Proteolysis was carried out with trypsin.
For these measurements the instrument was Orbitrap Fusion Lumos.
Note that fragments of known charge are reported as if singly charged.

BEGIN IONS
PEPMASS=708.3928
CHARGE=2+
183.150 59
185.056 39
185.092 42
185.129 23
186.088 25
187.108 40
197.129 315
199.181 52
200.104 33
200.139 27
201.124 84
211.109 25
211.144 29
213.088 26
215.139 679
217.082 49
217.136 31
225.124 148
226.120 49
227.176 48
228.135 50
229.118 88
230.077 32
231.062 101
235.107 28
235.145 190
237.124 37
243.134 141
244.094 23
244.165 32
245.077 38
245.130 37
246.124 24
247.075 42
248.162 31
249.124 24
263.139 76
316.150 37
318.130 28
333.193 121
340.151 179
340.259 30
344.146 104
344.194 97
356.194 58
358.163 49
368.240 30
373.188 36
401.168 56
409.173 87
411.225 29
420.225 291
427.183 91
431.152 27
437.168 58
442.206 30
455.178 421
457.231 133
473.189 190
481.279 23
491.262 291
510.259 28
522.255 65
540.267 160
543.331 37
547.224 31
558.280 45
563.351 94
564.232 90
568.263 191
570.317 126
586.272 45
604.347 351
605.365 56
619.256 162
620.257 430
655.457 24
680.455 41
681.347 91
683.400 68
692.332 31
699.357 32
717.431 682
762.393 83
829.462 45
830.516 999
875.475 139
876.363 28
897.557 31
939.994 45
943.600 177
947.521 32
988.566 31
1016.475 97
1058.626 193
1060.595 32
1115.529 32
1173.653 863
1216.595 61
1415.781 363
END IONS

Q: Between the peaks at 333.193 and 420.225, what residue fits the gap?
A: Between the peaks lies a gap of 87.032, matching serine (S), for which the residue mass is 87.032.

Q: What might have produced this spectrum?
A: EIDDIILLASWK
Chance of being right: 0.99

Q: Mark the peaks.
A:
830.516,y(7)
1173.653,y(10)
717.431,y(6)
215.139,a(2)
455.178,b(4)-H2O
1415.781,prec
604.347,y(5)
420.225,y(3)
491.262,y(4)
1058.626,y(9)
568.263,b(5)-H2O
473.189,b(4)
340.151,b(3)-H2O
943.600,y(8)
225.124,b(2)-H2O
243.134,b(2)
457.231,IDDI internal
333.193,y(2)
344.146,IDD internal
231.062,DD internal
681.347,b(6)-H2O
229.118,ID internal
201.124,ID-CO internal
199.181,II-CO internal
358.163,b(3)
227.176,II internal
558.280,a(5)
586.272,b(5)
699.357,b(6)
340.259,IIL internal
185.129,LA internal

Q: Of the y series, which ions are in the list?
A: y2, y3, y4, y5, y6, y7, y8, y9 and y10.